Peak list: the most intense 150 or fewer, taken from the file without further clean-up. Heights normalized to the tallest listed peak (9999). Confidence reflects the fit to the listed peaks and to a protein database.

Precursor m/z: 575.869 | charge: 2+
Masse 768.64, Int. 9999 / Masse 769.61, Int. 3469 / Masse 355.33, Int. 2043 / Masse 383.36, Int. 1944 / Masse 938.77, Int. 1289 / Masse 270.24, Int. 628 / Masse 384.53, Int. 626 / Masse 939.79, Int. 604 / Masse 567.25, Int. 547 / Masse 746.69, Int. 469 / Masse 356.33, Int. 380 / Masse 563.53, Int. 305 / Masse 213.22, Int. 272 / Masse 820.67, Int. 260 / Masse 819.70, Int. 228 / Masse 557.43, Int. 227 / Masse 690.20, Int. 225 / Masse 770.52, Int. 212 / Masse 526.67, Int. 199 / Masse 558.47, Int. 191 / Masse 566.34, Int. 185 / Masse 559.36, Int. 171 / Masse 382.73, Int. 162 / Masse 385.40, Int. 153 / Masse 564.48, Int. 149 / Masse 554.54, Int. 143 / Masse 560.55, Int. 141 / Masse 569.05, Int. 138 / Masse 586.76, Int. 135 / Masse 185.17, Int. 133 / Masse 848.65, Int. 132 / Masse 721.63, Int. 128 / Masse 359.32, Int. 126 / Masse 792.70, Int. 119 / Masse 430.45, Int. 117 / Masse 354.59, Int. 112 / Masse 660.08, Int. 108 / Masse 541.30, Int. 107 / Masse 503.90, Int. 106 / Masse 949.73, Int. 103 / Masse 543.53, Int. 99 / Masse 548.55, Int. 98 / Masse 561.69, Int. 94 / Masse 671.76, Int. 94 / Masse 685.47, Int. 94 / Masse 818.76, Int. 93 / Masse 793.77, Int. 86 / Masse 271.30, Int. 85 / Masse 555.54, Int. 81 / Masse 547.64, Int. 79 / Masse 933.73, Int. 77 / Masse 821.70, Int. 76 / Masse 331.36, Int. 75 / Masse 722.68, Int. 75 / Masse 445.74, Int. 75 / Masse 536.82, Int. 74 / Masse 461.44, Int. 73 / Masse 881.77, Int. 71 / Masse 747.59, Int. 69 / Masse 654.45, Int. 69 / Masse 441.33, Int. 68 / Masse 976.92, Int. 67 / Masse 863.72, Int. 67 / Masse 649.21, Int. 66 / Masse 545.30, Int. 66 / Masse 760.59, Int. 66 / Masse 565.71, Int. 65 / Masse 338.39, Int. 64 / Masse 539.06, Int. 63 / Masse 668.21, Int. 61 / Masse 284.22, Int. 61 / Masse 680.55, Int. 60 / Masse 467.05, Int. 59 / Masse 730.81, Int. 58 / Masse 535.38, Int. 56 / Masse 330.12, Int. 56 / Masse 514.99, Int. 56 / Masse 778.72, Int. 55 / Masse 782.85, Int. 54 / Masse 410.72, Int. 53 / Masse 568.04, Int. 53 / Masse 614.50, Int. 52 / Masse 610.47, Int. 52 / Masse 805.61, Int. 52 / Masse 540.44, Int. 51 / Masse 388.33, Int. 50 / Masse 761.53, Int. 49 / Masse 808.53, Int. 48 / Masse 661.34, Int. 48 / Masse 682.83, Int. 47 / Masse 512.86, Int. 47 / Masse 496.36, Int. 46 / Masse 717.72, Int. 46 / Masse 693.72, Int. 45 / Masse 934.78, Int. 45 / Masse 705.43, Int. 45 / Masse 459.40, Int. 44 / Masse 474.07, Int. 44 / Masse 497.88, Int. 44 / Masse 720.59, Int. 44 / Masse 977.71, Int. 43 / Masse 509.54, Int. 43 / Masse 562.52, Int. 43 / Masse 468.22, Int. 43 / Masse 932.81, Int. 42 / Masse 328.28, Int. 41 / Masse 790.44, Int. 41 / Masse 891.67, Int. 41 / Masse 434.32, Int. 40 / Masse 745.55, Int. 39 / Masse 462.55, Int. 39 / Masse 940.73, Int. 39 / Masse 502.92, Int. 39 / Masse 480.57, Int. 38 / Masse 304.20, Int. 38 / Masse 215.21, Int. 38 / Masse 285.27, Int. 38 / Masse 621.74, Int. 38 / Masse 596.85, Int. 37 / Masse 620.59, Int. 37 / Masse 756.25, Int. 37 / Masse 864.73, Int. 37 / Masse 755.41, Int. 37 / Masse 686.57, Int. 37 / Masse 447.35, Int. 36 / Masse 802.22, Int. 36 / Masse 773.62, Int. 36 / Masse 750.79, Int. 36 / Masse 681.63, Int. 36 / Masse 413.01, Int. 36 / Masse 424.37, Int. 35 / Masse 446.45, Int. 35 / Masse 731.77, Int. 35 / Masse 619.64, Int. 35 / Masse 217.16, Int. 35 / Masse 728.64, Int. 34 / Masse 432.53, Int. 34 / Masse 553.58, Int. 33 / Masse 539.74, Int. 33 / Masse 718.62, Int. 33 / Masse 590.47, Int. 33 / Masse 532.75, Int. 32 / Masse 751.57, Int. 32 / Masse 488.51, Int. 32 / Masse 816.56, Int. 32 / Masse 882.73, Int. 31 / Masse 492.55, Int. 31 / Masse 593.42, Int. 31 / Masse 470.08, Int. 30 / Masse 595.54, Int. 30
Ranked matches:
  VLGIPQIAALR, very high
Elemental formula: C53H95N15O13
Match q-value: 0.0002
Observed mass: 1149.723 Da
Peak annotations:
* 768.64 = y7
* 769.61 = y7 13C
* 355.33 = a4
* 383.36 = b4
* 938.77 = y9
* 384.53 = b4 13C
* 939.79 = y9 13C
* 213.22 = b2

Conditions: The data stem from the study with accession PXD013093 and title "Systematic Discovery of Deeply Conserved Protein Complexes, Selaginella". Sample organism: Selaginella moellendorffii. Experimental condition: run type: fraction series; material: green tissue; extract: native protein extract, size exclusion chromatography; fraction: SEC fraction 05. For digestion, trypsin was used. Spectrometer: Orbitrap Fusion Lumos. The fragment scans are low resolution (about ±0.5 m/z).